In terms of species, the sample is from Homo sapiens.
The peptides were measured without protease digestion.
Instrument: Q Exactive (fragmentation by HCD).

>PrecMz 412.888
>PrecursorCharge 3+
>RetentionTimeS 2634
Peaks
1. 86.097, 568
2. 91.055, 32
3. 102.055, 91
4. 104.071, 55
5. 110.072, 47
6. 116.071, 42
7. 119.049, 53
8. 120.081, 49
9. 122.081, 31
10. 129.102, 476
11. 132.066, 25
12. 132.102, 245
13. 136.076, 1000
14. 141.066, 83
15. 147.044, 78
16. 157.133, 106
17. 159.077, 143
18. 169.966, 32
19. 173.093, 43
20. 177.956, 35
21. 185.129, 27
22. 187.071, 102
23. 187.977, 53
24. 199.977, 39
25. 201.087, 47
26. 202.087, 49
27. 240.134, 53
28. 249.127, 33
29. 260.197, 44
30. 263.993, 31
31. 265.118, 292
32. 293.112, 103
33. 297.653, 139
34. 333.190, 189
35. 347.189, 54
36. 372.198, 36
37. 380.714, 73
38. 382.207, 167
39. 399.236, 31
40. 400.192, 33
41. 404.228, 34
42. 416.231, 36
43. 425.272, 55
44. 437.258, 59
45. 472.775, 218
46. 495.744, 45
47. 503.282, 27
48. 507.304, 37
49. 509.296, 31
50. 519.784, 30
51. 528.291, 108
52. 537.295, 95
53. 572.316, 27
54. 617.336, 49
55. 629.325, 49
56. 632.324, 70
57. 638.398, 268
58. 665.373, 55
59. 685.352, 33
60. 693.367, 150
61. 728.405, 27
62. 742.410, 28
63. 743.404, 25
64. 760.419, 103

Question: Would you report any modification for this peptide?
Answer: No modifications to list.

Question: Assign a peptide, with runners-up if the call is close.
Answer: YEALKENEKL
Conf.: near certain
Close rivals: -

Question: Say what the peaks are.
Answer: 86.097 [L/I immonium]; 102.055 [E immonium]; 132.102 [y1]; 136.076 [Y immonium]; 157.133 [internal AL-CO]; 173.093 [internal EA-CO]; 185.129 [internal AL]; 201.087 [internal EA]; 260.197 [y2]; 265.118 [a2]; 293.112 [b2]; 372.198 [y6-NH3++]; 380.714 [y6++]; 437.258 [y7++]; 472.775 [y8++]; 503.282 [y4]; 528.291 [y9-H2O++]; 537.295 [y9++]; 632.324 [y5]; 742.410 [y6-H2O]; 760.419 [y6]

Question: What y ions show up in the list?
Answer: y1, y2, y4, y5, y6, y7, y8 and y9.

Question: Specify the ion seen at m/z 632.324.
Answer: The identity of the m/z 632.324 peak is y5: the last 5 residues (ENEKL), charge 1+.